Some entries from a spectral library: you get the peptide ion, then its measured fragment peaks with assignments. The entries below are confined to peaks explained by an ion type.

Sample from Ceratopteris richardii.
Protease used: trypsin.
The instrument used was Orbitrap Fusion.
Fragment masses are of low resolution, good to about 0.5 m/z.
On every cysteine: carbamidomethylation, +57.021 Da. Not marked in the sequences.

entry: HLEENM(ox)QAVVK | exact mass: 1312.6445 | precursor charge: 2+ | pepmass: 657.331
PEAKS
(250.92 27%) = b2; (403.08 21%) = y7^2+; (584.17 41%) = b10^2+; (588.66 21%) = y10^2+; (622.99 31%) = b5
(805.33 20%) = y7; (880.34 25%) = b7-18; (1063.46 100%) = y9; (1167.49 30%) = b10; (1168.69 21%) = b10 13C
(1176.60 37%) = y10; (1177.73 26%) = y10 13C
Est. probability: 99%

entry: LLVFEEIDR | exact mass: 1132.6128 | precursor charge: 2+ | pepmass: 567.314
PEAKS
(199.18 13%) = a2; (227.13 24%) = b2; (290.13 4%) = y2; (326.16 17%) = b3; (403.23 4%) = y3
(445.21 11%) = y7-18^2+ or a4; (454.30 16%) = y7^2+; (473.33 5%) = b4; (532.30 18%) = y4; (533.28 8%) = y4 13C
(557.94 32%) = p-18^2+; (602.39 4%) = b5; (661.32 19%) = y5; (662.24 7%) = y5 13C; (808.34 59%) = y6
(809.28 21%) = y6 13C; (844.42 6%) = b7; (907.47 100%) = y7; (908.47 40%) = y7 13C
Est. probability: 99%

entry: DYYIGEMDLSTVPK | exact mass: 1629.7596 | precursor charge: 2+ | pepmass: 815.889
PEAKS
(531.15 27%) = y5; (555.05 34%) = b4; (677.34 28%) = y12^2+; (806.81 69%) = p-18^2+; (890.35 22%) = y8
(1076.38 100%) = y10; (1077.31 39%) = y10 13C; (1187.34 22%) = b10; (1270.47 29%) = b11-18; (1387.28 35%) = b12
(1388.21 26%) = b12 13C
Est. probability: 99%